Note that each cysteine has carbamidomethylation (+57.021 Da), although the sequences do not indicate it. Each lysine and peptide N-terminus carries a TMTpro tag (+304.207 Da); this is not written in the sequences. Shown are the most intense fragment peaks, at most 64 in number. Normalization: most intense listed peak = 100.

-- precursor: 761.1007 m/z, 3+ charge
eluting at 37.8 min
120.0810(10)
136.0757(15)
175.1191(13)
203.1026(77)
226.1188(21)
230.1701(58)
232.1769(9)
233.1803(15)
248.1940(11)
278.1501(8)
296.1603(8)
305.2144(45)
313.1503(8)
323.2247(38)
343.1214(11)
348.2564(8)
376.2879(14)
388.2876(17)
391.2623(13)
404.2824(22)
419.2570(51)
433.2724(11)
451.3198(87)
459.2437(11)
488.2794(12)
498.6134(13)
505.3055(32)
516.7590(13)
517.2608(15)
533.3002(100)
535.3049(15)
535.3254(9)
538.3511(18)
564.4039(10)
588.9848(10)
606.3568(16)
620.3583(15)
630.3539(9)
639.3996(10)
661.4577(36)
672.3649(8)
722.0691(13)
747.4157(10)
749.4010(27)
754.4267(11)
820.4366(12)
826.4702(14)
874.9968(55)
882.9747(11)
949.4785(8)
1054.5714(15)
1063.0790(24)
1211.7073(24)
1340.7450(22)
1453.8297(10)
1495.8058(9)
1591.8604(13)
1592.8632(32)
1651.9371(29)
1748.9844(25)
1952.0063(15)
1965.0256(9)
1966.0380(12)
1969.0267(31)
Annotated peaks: [(451.3198, "y1 +K"), (564.4039, "y2 +L"), (661.4577, "y3 +P"), (1211.7073, "y8"), (606.3568, "y8^2"), (1340.7450, "y9 +E"), (1453.8297, "y10 +L"), (1651.9371, "y12 +PT"), (826.4702, "y12^2"), (1748.9844, "y13 +P"), (874.9968, "y13^2"), (419.2570, "b1 +N"), (533.3002, "b2 +N"), (630.3539, "b3 +P"), (391.2623, "a1"), (505.3055, "a2"), (278.1501, "internal-PPT-H2O"), (296.1603, "internal-PPT"), (136.0757, "Imm-Y"), (305.2144, "whole tag")]
Proposed peptides: {"NNPPTLEGSYSRPLK": 0.99}
Mods: only the fixed ones
Theoretical neutral mass: 2280.2723 Da
Share of listed intensity explained: 45%
Source protein: Serine/threonine-protein kinase 24 (Stk24, B0LT89)
Protein positions: 234-248
Protein's organism: Rattus norvegicus
Neutral mass: 2280.280 Da

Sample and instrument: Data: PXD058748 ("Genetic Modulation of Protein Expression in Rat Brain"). Species sampled: Rattus norvegicus. The protease here was trypsin. Recorded with HCD fragmentation (instrument: Orbitrap Fusion).